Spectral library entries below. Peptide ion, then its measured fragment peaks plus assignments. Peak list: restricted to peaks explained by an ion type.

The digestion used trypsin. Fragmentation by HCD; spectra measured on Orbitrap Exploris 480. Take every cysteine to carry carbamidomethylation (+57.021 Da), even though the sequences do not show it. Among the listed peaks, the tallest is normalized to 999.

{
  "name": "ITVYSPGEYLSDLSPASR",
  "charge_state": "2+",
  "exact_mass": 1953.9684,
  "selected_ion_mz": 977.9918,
  "peakList": [[136.076,336,"Imm-Y"],[175.119,156,"y1"],[187.144,83,"a2"],[197.129,313,"b2-H2O"],[201.123,103,"int TV"],[215.139,141,"b2"],[235.143,91,"int VY-CO"],[263.139,83,"int VY"],[284.124,85,"int PGE"],[296.197,356,"b3-H2O"],[430.244,149,"y4"],[517.272,102,"y5"],[630.362,192,"y6"],[696.345,237,"y13++"],[745.384,78,"y7"],[832.416,261,"y8"],[945.499,170,"y9"],[1108.562,216,"y10"],[1294.632,231,"y12"],[1391.680,999,"y13"],[1478.712,347,"y14"],[1641.784,203,"y15"]]
}
Match confidence: firm, 99%

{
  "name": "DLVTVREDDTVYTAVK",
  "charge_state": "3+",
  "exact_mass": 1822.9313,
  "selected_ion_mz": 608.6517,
  "peakList": [[129.102,76,"y1-H2O"],[130.086,84,"y1-NH3"],[136.076,177,"Imm-Y"],[147.113,160,"y1"],[201.123,999,"a2"],[229.118,333,"b2"],[246.181,98,"y2"],[247.107,44,"int YT-H2O"],[265.118,17,"int YT"],[317.218,59,"y3"],[328.187,22,"b3"],[411.226,16,"b4-H2O"],[418.267,48,"y4"],[581.330,80,"y5"],[648.830,17,"y11++"],[680.395,15,"y6"],[698.365,38,"y12++"],[739.881,26,"y13-H2O++"],[748.883,312,"y13++"],[781.446,22,"y7"],[789.411,29,"y14-H2O++"],[789.915,38,"y14-H2O++ iso1"],[798.419,258,"y14++"],[896.462,16,"y8"],[1144.552,18,"b10"]]
}
Match confidence: firm, 99%